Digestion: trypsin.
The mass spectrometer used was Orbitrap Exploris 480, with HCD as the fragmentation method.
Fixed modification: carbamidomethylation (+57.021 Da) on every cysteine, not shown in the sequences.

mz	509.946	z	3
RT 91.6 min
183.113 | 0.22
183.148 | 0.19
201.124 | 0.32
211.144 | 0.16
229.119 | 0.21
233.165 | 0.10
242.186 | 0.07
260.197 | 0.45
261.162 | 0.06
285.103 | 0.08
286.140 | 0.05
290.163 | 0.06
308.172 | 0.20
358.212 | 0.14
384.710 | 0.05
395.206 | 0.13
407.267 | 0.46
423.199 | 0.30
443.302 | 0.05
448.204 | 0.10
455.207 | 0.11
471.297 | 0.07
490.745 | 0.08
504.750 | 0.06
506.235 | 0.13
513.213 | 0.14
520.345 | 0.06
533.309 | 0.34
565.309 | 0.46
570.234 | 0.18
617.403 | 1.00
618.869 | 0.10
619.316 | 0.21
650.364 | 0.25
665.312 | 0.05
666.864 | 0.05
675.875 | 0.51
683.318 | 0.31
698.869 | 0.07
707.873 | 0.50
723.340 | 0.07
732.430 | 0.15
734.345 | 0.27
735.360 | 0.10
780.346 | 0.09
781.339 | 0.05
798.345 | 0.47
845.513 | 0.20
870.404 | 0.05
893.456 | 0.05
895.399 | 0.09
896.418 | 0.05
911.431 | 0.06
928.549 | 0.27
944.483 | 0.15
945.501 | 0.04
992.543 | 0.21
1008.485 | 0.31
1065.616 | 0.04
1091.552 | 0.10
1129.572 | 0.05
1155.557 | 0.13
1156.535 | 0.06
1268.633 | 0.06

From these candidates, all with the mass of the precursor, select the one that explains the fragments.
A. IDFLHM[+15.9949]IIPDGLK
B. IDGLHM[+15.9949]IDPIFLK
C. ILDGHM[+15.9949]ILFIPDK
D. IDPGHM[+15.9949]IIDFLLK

B
Looking at matched b and y ions, we get 5 for A, 17 for B, 6 for C and 10 for D.

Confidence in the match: secure, 99%
Ions assigned:
| m/z | ion |
|---|---|
| 617.403 | y(5)+ |
| 675.875 | y(12)-CH4SO++ |
| 707.873 | y(12)++ |
| 565.309 | y(9)++ |
| 407.267 | y(3)+ |
| 260.197 | y(2)+ |
| 533.309 | y(9)-CH4SO++ |
| 201.124 | a(2)+ |
| 1008.485 | b(9)+ |
| 683.318 | b(6)+ |
| 423.199 | int(DGLH) |
| 928.549 | y(8)-CH4SO+ |
| 650.364 | y(11)++ |
| 229.119 | b(2)+ |
| 992.543 | y(8)+ |
| 619.316 | b(6)-CH4SO+ |
| 845.513 | y(7)+ |
| 308.172 | int(GLH) |
| 183.148 | int(PI-CO) |
| 211.144 | int(PI) |
| 732.430 | y(6)+ |
| 944.483 | b(9)-CH4SO+ |
| 358.212 | int(PIF) |
| 513.213 | int(HM[+15.9949]ID) |
| 455.207 | int(GLHM[+15.9949]) |
| 233.165 | int(IF-CO) |
| 285.103 | int(HM[+15.9949]) |
| 242.186 | y(2)-H2O+ |
| 471.297 | int(PIFL) |
| 698.869 | y(12)-H2O++ |
| 504.750 | b(9)++ |
| 1268.633 | b(11)+ |
| 261.162 | int(IF) |
| 520.345 | y(4)+ |
| 911.431 | b(8)+ |
| 286.140 | b(3)+ |
| 665.312 | b(6)-H2O+ |
| 1065.616 | y(9)-CH4SO+ |